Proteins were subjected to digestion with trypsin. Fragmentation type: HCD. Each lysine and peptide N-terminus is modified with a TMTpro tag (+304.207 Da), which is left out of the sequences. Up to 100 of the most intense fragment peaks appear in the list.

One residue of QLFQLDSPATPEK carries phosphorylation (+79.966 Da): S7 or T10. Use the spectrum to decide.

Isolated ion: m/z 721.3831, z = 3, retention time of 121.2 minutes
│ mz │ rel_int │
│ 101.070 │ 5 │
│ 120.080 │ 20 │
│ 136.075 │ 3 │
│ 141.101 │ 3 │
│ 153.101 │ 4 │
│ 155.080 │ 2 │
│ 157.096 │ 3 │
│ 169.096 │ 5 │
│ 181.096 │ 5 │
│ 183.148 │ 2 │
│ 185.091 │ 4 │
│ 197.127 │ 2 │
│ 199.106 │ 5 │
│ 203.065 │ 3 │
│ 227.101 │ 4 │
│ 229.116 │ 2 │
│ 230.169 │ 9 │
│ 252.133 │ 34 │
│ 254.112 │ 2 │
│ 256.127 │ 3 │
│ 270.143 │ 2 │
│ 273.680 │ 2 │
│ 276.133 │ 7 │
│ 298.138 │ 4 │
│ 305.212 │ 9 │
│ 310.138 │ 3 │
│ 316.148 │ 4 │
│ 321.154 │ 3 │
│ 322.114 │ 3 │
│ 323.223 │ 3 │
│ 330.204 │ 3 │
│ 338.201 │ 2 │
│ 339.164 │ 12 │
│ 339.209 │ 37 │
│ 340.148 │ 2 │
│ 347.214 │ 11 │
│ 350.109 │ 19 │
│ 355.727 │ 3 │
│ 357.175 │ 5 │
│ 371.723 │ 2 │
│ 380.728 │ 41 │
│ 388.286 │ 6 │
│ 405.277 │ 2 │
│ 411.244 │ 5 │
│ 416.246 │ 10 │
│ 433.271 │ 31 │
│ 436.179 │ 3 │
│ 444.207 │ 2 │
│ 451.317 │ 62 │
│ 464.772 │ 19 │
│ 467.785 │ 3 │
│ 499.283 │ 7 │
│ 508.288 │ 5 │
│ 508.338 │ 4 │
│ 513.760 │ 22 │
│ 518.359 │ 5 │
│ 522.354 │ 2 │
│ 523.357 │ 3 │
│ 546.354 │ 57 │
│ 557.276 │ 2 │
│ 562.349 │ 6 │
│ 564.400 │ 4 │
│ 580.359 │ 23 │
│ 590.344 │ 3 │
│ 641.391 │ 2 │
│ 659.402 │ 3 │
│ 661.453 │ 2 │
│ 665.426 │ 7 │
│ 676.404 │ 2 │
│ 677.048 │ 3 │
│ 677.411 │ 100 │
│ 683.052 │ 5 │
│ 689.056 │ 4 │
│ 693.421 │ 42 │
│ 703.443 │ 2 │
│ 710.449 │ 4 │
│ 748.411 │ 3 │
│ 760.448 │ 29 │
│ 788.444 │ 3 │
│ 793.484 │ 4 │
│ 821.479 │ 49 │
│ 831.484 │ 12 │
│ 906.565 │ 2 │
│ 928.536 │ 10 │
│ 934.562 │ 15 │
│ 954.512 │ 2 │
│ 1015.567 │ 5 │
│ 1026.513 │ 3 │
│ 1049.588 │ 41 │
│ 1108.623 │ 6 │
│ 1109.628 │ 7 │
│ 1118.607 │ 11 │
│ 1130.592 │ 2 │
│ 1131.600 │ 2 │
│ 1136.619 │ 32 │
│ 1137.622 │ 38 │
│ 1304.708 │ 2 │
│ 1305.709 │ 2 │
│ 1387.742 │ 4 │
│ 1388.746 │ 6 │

Agreement with y6(2+) at 513.760, y6 at 1026.513 and b7 at 1136.619 is found for T10 but not for S7. The residue carrying it is T10: QLFQLDSPAT(+79.97)PEK.

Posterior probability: 0.99
Peak annotations: y1 at 451.317, y2 at 580.359, y3 at 677.411, y3(2+) at 339.209, y6 at 1026.513, y6(2+) at 513.760, y7(2+) at 557.276, b1 at 433.271, b2 at 546.354, b3 at 693.421, b4 at 821.479, b5 at 934.562, b6 at 1049.588, b7 at 1136.619, b9 at 1304.708, y2-18 at 562.349, y3-18 at 659.402, y3-18(2+) at 330.204, y4-98 at 760.448, y4-98(2+) at 380.728, y5-98 at 831.484, y5-98(2+) at 416.246, y6-98 at 928.536, y6-98(2+) at 464.772, y7-98 at 1015.567, y7-98(2+) at 508.288, y8-98 at 1130.592, b7-18 at 1118.607, b10-98 at 1387.742, a1 at 405.277, a2 at 518.359, a3 at 665.426, a4 at 793.484, a5 at 906.565, a7 at 1108.623, int PA-28 at 141.101, int SP-28 at 157.096, int PA at 169.096, int SP at 185.091, int PE-28 at 199.106, int DS at 203.065, int PE at 227.101, int LD at 229.116, int SPA at 256.127, int FQ at 276.133, int LDS-18 at 298.138, int LDS at 316.148, int PAT(+79.97) at 350.109, int QLD at 357.175, int QLDS at 444.207, Imm-Q at 101.070, Imm-F at 120.080, intact tag at 305.212, a7+i at 1109.628, y8-98+i at 1131.600, b7+i at 1137.622, b9+i at 1305.709, b10-98+i at 1388.746